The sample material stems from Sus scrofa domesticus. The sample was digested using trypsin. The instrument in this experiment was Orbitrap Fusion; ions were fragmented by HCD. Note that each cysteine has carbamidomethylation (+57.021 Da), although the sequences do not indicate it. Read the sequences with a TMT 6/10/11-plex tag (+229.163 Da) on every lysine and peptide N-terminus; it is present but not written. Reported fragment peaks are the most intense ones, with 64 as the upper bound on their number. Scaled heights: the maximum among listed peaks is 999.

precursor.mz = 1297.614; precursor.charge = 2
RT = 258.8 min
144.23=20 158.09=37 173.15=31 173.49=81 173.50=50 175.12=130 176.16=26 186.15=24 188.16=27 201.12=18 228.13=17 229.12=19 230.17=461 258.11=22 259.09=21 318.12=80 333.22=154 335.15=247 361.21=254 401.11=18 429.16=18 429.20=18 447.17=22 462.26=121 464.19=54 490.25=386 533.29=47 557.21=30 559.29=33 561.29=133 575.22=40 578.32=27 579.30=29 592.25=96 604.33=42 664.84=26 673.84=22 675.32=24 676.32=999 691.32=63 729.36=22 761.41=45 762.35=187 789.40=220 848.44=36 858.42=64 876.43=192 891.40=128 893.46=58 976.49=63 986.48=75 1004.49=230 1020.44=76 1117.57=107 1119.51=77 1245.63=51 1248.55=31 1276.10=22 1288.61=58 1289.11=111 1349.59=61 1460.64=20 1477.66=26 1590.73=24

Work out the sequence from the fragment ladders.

Precursor m/z 1297.614, charge 2+, neutral mass 2593.213 Da.

y ions read from the C-terminal end; the starting point is water plus a proton (19.018):
y1 175.12: +156.10 = R
y2 335.15: +160.03 = C(+57.02)
y3 464.19: +129.04 = E
y4 592.25: +128.06 = Q
y5 691.32: +99.07 = V
y6 762.35: +71.03 = A
y7 891.40: +129.05 = E
y8 1020.44: +129.04 = E
y9 1119.51: +99.07 = V
y10 1248.55: +129.04 = E
y11 1349.59: +101.04 = T
y12 1477.66: +128.07 = Q
y13 1590.73: +113.07 = L/I
Remaining mass between the last y ion and MH+: 1003.49 = an open gap

b series (read from the N-terminus; start 1.007, a proton):
b1 361.21: +360.20 = M with the terminal +229.16
b2 490.25: +129.04 = E
b3 561.29: +71.04 = A
b4 676.32: +115.03 = D
b5 789.40: +113.08 = L/I
b6 876.43: +87.03 = S
b7 1004.49: +128.06 = Q
b8 1117.57: +113.08 = L/I
b9 1245.63: +128.06 = Q

matched_peptide = MEADLSQLQTEVEEAVQECR; calculated_mass = 2593.220 Da. Note that the steps do not separate L from I.

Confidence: secure
Fragment matches: y1-NH3+ = 158.09, y1+ = 175.12, internal-LS = 201.12, internal-VQ = 228.13, internal-DL = 229.12, tag ion = 230.17, internal-QE = 258.11, internal-EE = 259.09, y2-NH3+ = 318.12, a1+ = 333.22, y2+ = 335.15, b1+ = 361.21, internal-EADL = 429.20, y3-NH3+ = 447.17, a2+ = 462.26, y3+ = 464.19, b2+ = 490.25, a3+ = 533.29, b3+ = 561.29, y4-NH3+ = 575.22, y4+ = 592.25, b4+ = 676.32, y5+ = 691.32, a5+ = 761.41, y6+ = 762.35, b5+ = 789.40, a6+ = 848.44, b6-H2O+ = 858.42, b6+ = 876.43, y7+ = 891.40, a7+ = 976.49, b7-H2O+ = 986.48, b7+ = 1004.49, y8+ = 1020.44, b8+ = 1117.57, y9+ = 1119.51, b9+ = 1245.63, y10+ = 1248.55, precursor-H2O++ = 1288.61, precursor-NH3++ = 1289.11, y11+ = 1349.59, y12-NH3+ = 1460.64, y12+ = 1477.66, y13+ = 1590.73